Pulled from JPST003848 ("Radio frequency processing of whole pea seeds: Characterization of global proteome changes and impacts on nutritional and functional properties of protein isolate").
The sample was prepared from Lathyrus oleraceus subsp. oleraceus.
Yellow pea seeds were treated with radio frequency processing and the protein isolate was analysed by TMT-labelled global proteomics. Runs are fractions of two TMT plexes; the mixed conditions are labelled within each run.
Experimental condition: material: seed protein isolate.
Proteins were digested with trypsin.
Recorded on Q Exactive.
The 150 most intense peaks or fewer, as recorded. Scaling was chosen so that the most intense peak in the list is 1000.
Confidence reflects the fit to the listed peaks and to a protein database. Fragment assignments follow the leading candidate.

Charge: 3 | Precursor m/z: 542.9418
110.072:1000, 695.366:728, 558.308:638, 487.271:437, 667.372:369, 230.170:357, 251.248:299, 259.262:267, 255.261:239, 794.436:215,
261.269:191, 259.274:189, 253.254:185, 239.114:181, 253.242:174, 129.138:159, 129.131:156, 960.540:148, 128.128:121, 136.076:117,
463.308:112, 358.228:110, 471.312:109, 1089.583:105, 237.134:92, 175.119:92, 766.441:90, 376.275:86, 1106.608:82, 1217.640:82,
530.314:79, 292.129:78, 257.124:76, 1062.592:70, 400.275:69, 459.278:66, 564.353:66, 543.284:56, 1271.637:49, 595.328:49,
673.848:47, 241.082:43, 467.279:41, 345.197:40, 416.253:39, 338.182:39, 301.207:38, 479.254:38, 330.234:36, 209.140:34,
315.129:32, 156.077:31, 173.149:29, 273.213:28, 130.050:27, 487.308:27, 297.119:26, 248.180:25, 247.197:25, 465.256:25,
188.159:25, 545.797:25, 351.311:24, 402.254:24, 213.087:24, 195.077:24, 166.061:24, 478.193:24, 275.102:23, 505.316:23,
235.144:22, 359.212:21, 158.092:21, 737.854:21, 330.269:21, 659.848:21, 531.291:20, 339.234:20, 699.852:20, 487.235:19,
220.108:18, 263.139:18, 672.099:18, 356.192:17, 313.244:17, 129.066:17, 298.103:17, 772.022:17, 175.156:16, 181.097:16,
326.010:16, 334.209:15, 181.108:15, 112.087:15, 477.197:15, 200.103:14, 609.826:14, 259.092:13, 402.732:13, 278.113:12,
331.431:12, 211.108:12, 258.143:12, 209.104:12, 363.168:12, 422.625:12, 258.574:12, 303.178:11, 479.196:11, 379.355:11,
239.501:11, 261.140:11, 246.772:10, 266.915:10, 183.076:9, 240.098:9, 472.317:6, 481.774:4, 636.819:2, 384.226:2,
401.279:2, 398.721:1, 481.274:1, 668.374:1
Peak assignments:
- 257.12: y2
- 356.19: y3
- 358.23: b1
- 487.27: b2
- 558.31: b3
- 695.37: b4
- 794.44: b5
- 479.25: b6 2+
- 239.11: y2-H2O
- 338.18: y3-H2O
- 330.23: a1
- 459.28: a2
- 530.31: a3
- 667.37: a4
- 766.44: a5
- 181.11: int. AH-CO
- 200.10: int. QA
- 209.10: int. AH
- 209.14: int. HV-CO
- 235.14: int. VY-CO
- 237.13: int. HV
- 263.14: int. VY
- 292.13: int. YQ
- 315.13: int. QAD
- 363.17: int. YQA
- 478.19: int. YQAD
- 110.07: imm. H
- 136.08: imm. Y
- 230.17: intact tag
- 128.13: tag reporter
- 129.13: tag reporter
- 129.14: tag reporter
- 479.20: int. YQAD 13C
- 668.37: a4 13C
ID: (+229.16)-QEAHVYQADVHT (99%)
PTMs: a TMT 6/10/11-plex tag on the N-terminus
Monoisotopic mass: 1625.8001 Da
Explained intensity: 57%
Backbone bonds with an ion: 8 of 11
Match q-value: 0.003
Taxon: Pisum sativum
Residues the ladder does not order: Q7-D9, H11-T12